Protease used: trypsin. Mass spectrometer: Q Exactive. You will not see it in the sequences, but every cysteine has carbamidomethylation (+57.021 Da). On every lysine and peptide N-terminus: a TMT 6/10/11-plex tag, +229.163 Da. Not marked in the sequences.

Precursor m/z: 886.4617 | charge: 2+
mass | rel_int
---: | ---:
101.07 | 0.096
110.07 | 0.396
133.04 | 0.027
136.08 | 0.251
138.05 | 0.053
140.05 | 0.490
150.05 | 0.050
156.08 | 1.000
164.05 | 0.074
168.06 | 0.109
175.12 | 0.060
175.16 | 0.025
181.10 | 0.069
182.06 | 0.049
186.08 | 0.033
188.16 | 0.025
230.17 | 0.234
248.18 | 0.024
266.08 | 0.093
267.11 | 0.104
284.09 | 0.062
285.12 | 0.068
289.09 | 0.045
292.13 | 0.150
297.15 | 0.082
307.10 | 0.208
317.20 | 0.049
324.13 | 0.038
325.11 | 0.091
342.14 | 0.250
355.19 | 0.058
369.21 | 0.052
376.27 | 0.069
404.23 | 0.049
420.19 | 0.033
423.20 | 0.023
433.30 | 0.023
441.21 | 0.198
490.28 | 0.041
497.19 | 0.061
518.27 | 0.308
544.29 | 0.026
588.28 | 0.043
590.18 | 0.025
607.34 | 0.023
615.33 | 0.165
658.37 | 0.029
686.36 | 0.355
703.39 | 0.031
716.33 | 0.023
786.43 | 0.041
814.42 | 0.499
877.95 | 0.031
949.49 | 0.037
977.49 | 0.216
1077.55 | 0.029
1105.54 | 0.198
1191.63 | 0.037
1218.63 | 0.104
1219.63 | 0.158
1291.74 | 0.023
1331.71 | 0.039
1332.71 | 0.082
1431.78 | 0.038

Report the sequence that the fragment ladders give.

The neutral mass calculated from the precursor m/z 886.4617 and charge 2+ is 1770.909 Da.

The y series goes from the C-terminus, and its starting value is water plus a proton (19.018):
y1 156.08: +137.06 = H
y2 285.12: +129.04 = E
y3 342.14: +57.02 = G
y4 441.21: +99.07 = V
From the end of the y ladder to the whole peptide (MH+): 1330.71 = a gap, left open

b series, read from the N-terminus, starting from a proton (1.007):
b1 317.20: +316.19 = S with the terminal +229.16
b2 404.23: +87.03 = S
b3 518.27: +114.04 = N
b4 615.33: +97.06 = P
b5 686.36: +71.03 = A
b6 814.42: +128.06 = Q
b7 977.49: +163.07 = Y
b8 1105.54: +128.05 = Q
b9 1218.63: +113.09 = L/I
b10 1331.71: +113.08 = L/I

Peptide match SSNPAQYQIIVGEH; calc. mass 1770.910 Da. The steps do not tell L from I, so the letters chosen there are not shown by the ladders.

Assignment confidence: 99%
Explained peaks: y1 156.08 | y2 285.12 | y3 342.14 | y4 441.21 | b1 317.20 | b2 404.23 | b3 518.27 | b4 615.33 | b5 686.36 | b6 814.42 | b7 977.49 | b8 1105.54 | b9 1218.63 | b10 1331.71 | y2-H2O 267.11 | y3-H2O 324.13 | y4-H2O 423.20 | a3 490.28 | a5 658.37 | a6 786.43 | a7 949.49 | a8 1077.55 | parent-NH3²⁺ 877.95 | int QY 292.13 | int PAQ 297.15 | int QYQ 420.19 | int PAQYQ 588.28 | Q immonium 101.07 | H immonium 110.07 | Y immonium 136.08 | whole tag 230.17